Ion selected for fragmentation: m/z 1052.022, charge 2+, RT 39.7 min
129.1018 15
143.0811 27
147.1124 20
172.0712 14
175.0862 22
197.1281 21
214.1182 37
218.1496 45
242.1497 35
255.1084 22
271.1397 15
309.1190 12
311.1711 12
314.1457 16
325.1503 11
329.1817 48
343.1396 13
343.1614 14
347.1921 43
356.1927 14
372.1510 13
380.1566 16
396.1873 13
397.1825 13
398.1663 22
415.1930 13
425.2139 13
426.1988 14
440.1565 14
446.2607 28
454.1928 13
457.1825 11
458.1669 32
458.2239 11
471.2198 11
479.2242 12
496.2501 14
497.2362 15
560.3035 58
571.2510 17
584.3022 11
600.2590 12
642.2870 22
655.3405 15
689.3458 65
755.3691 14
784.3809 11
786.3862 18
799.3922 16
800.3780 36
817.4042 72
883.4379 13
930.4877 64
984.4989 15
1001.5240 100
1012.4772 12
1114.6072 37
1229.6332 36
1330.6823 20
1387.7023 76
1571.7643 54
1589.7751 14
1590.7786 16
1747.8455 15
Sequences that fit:
* AAVNGTW(ox)GTDIALQENVEAK (90%)
Modifications: oxidation on W7; Elemental formula: C90H143N25O33; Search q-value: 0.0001; Observed mass: 2102.029 Da; Order taken from the database: G5-T6
Assignments: 129.1018 y(1)-H2O; 143.0811 b(2); 147.1124 y(1); 172.0712 int(NG); 214.1182 int(VN); 218.1496 y(2); 242.1497 b(3); 271.1397 int(VNG); 325.1503 int(ENV-H2O); 329.1817 y(3)-H2O; 343.1614 int(ENV); 347.1921 y(3); 356.1927 b(4); 372.1510 int(QEN); 396.1873 b(5)-NH3; 446.2607 y(4); 471.2198 int(QENV); 496.2501 b(6)-H2O; 497.2362 b(6)-NH3; 560.3035 y(5); 689.3458 y(6); 786.3862 y(14)-H2O++; 799.3922 y(7)-H2O; 800.3780 y(7)-NH3; 817.4042 y(7); 930.4877 y(8); 984.4989 y(9)-NH3; 1001.5240 y(9); 1114.6072 y(10); 1229.6332 y(11); 1330.6823 y(12); 1387.7023 y(13); 1571.7643 y(14)-H2O; 1589.7751 y(14); 1590.7786 y(14) M+1; 1747.8455 y(16)

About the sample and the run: Sample source (organism): Prevotella intermedia ATCC 25611 = DSM 20706. Recorded for this sample: strain: ATCC 25611; medium: brain-heart infusion and tryptic soy broth with hemin, vitamin K and cysteine; time: 24 h growth. The proteins were cleaved with trypsin. Instrument for these spectra: Orbitrap Fusion Lumos.